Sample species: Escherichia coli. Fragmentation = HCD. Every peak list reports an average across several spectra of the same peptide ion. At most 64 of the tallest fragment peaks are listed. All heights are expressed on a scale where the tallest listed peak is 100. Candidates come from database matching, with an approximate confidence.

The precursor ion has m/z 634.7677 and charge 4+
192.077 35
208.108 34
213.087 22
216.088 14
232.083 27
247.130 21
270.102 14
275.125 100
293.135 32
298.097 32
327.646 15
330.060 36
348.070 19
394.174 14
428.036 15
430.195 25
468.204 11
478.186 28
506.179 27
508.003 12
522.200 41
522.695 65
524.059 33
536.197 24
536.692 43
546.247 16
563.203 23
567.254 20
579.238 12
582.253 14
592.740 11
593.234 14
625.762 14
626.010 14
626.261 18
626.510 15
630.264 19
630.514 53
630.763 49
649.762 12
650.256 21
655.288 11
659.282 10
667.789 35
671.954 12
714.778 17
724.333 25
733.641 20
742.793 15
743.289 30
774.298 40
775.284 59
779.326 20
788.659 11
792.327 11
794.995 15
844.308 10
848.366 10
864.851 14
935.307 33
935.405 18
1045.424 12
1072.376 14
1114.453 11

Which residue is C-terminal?
Histidine [H].

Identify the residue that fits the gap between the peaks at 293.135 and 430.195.
For a gap of 137.060, the match is histidine (H), with residue mass 137.059.

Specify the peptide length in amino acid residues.
Length: 22 residues.

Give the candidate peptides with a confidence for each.
QPC[+57.0215]HGPDC[+57.0215]HLNEGVSGHSHHHH [0.99]

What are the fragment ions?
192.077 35 n/a
208.108 34 b2-H2O
213.087 22 int(PD)
216.088 14 n/a
232.083 27 n/a
247.130 21 n/a
270.102 14 int(C[+57.0215]H-CO)
275.125 100 y2-H2O
293.135 32 y2
298.097 32 int(C[+57.0215]H)
327.646 15 y5(2+)
330.060 36 n/a
348.070 19 n/a
394.174 14 n/a
428.036 15 n/a
430.195 25 y3
468.204 11 y8(2+)
478.186 28 n/a
506.179 27 b4-NH3
508.003 12 n/a
522.200 41 n/a
522.695 65 n/a
524.059 33 n/a
536.197 24 b9-H2O(2+)
536.692 43 b9-NH3(2+)
546.247 16 y10(2+)
563.203 23 b5-NH3
567.254 20 y4
579.238 12 n/a
582.253 14 y15(3+)
592.740 11 b10-H2O(2+)
593.234 14 b10-NH3(2+)
625.762 14 n/a
626.010 14 n/a
626.261 18 n/a
626.510 15 n/a
630.264 19 p-H2O(4+)
630.514 53 p-NH3(4+)
630.763 49 p-NH3(4+)+i
649.762 12 b11-H2O(2+)
650.256 21 b11-NH3(2+)
655.288 11 n/a
659.282 10 n/a
667.789 35 y12(2+)
671.954 12 y18(3+)
714.778 17 b12-NH3(2+)
724.333 25 y13(2+)
733.641 20 n/a
742.793 15 b13-H2O(2+)
743.289 30 b13-NH3(2+)
774.298 40 b7-H2O
775.284 59 b7-NH3
779.326 20 n/a
788.659 11 n/a
792.327 11 n/a
794.995 15 n/a
844.308 10 n/a
848.366 10 y7
864.851 14 b16-NH3(2+)
935.307 33 b8-NH3
935.405 18 y8
1045.424 12 b19-NH3(2+)
1072.376 14 b9-NH3
1114.453 11 n/a

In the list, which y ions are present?
y2, y3, y4, y5, y7, y8, y10, y12, y13, y15 and y18.

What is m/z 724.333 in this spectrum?
mz=724.333; ion=y13(2+); description=the last 13 residues (LNEGVSGHSHHHH), charge 2+

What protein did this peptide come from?
Zinc transporter ZitB (zitB, P75757), residues 292 to 313.